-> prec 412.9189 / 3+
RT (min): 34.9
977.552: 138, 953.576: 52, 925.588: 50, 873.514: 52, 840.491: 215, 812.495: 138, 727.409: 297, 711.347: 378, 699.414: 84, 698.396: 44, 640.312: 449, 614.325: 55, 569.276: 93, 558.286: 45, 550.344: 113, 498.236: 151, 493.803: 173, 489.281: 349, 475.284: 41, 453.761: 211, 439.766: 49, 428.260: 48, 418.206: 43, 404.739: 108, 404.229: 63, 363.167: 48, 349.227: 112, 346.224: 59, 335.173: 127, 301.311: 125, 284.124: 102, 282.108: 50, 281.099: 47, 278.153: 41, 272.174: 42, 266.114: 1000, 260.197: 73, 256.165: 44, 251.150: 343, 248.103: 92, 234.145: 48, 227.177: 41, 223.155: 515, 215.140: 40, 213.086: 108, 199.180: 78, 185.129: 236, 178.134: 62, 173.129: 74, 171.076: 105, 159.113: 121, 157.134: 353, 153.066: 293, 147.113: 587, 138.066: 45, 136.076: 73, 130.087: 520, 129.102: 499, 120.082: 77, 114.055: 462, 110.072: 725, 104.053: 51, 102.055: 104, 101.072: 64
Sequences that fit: {"HILTGREVAIK": "99%"}
Formula: C55H97N17O15
Theoretical neutral mass: 1235.7350 Da
Precursor error: -0.1 ppm
Matched intensity: 41%
Backbone bonds with an ion: 7 of 10
Matched peaks: 147.113 y_1, 260.197 y_2, 873.514 y_8, 493.803 y_9^2, 550.344 y_10^2, 251.150 b_2, 404.229 b_7^2, 453.761 b_8^2, 977.552 b_9, 489.281 b_9^2, 129.102 y_1-18, 130.087 y_1-17, 428.260 y_8-18^2, 346.224 b_3-18, 223.155 a_2, 102.055 imm E, 110.072 imm H
Looks chimeric with: LAAAYGMK, 2+, precursor 412.72. Ions: 185.129 b_2, 256.165 b_3, 278.153 y_2, 335.173 y_3, 498.236 y_4, 569.276 y_5, 640.312 y_6, 711.347 y_7

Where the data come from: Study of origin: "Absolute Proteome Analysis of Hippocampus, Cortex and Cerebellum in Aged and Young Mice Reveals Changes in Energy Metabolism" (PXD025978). The origin of the sample is Mus musculus. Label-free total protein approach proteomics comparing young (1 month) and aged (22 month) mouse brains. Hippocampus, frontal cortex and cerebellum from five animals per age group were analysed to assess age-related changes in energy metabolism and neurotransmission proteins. Sample conditions: strain: C57BL/10J; extract: SDS lysate, MED FASP LysC and trypsin digest. Enzyme: trypsin. Instrument: Q Exactive HF; fragmentation: HCD.